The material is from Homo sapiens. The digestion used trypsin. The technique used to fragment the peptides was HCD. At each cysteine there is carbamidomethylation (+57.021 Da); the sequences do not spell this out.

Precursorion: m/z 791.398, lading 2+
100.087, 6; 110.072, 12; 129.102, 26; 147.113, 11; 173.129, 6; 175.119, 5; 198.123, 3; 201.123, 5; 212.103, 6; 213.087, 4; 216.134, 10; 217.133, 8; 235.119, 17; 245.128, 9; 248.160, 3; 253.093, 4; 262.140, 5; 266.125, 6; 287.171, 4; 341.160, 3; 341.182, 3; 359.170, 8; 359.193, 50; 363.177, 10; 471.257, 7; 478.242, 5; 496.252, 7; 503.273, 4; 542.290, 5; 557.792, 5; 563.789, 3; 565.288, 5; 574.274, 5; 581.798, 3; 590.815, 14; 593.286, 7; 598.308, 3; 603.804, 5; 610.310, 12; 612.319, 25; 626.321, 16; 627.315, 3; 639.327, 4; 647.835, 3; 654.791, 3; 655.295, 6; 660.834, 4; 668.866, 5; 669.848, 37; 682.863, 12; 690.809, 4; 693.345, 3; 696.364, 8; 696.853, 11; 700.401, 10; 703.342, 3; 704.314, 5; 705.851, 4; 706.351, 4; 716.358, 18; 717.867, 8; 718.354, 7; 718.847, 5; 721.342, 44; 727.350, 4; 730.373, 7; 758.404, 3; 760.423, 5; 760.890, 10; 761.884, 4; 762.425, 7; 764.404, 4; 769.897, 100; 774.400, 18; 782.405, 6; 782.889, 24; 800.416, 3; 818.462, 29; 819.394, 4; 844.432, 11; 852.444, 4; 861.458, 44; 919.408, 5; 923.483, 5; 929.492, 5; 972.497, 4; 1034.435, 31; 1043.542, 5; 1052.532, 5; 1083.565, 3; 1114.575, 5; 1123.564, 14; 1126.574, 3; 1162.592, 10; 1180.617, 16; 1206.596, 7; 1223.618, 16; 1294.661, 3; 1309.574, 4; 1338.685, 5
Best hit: FPNPHQPPK[Carbamyl]HPDK
Estimated confidence: near certain
PTMs: carbamylation on K9
Elemental formula: C72H104N22O19
Calculated monoisotopic mass: 1580.7848 Da
Explained intensity: 36%
Bonds covered: 11 of 12
From protein: Mucin-7 (MUC7, Q8TAX7)
Residues: 84-96
Protein's organism: Homo sapiens
Neutral mass: 1580.781 Da
Residues whose order the peaks leave open: P8-K9
Assigned peaks:
359.193	y(3)
721.342	b(6)
861.458	y(7)
129.102	y(1)-H2O
782.889	precursor-NH3++
1223.618	b(10)
110.072	immonium H
147.113	y(1)
844.432	y(7)-NH3
363.177	int(PHQ)
245.128	b(2)
359.170	b(3)
717.867	y(12)++
217.133	a(2)
593.286	b(5)
496.252	y(4)
718.354	b(12)++
574.274	int(PNPHQ)
478.242	y(4)-H2O
704.314	b(6)-NH3
262.140	y(2)
565.288	a(5)
972.497	y(8)-NH3
503.273	int(PPK[Carbamyl]H)
660.834	b(11)++
764.404	y(6)
341.182	y(3)-H2O
341.160	b(3)-H2O
1126.574	y(9)
563.789	y(9)++
693.345	a(6)